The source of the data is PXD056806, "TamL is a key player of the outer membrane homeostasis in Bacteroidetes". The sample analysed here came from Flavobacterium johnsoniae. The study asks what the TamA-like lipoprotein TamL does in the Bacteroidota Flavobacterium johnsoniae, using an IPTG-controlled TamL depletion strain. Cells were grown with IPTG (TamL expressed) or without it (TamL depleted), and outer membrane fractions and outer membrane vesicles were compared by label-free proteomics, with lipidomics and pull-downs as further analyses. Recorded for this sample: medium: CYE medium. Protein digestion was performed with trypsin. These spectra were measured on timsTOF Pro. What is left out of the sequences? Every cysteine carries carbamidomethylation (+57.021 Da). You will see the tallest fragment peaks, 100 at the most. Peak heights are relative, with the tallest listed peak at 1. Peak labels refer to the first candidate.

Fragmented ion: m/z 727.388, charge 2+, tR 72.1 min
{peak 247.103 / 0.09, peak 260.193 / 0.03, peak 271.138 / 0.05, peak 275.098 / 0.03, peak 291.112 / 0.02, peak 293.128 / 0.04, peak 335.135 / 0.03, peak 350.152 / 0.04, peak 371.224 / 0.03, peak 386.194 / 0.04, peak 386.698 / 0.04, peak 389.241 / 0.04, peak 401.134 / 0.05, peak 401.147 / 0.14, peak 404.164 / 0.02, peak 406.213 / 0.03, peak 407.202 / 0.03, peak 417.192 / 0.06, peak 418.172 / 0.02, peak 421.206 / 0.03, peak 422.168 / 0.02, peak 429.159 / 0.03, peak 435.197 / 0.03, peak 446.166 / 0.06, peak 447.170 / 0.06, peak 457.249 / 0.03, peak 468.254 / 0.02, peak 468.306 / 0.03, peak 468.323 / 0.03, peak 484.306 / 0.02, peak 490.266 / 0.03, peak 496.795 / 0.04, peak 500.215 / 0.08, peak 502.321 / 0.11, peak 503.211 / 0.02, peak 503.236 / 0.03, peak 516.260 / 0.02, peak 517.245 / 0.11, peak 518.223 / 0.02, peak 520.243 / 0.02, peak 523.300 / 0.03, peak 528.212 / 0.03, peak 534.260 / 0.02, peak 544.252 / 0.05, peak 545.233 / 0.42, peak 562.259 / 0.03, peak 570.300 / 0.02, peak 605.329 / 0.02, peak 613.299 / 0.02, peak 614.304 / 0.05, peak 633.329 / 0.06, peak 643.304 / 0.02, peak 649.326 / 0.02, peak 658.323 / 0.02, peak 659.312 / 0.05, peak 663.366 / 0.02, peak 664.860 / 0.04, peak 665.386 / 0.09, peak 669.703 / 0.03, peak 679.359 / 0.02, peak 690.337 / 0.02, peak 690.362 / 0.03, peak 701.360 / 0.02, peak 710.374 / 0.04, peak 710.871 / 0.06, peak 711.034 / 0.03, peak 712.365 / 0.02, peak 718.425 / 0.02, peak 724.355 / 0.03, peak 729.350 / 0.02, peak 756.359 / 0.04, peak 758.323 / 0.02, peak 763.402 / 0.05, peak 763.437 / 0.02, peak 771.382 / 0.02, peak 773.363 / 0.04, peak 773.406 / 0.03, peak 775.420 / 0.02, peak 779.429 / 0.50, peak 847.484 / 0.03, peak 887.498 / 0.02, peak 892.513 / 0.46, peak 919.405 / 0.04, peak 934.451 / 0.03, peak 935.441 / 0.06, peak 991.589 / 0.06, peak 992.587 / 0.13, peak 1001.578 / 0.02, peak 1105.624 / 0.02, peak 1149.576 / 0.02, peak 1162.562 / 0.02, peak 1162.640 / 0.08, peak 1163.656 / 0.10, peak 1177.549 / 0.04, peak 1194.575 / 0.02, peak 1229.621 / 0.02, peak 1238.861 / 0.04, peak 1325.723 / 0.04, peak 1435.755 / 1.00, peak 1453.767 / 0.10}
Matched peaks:
| m/z | ion |
|---|---|
| 260.193 | y2 +IK |
| 389.241 | y3 +E |
| 502.321 | y4 +L |
| 665.386 | y5 +Y |
| 779.429 | y6 +N |
| 892.513 | y7 +I |
| 991.589 | y8 +V |
| 1105.624 | y9 +N |
| 1162.640 | y10 +G |
| 1325.723 | y11 +Y |
| 663.366 | y11(2+) |
| 562.259 | b5 |
| 1194.575 | b10 |
| 371.224 | y3-18 |
| 484.306 | y4-18 |
| 275.098 | b2-17 |
| 446.166 | b4-17 |
| 544.252 | b5-18 |
| 545.233 | b5-17 |
| 658.323 | b6-17 |
| 771.382 | b7-18 |
| 934.451 | b8-18 |
| 935.441 | b8-17 |
| 1177.549 | b10-17 |
| 1453.767 | parent |
| 271.138 | int GNV |
| 335.135 | int YGN |
| 490.266 | int VINY |
| 520.243 | int NYLE |
Possible peptides:
* QYGNVINYLEIK (almost certain, 99%)
Modified residues: none | Monoisotopic mass: 1452.7613 Da | Bonds covered: 10 of 11 | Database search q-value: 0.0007 | Protein match: Porin (Fjoh_1926, A5FIK3) | Measured neutral mass: 1452.761 Da | Stretches of unproven order: I11-K12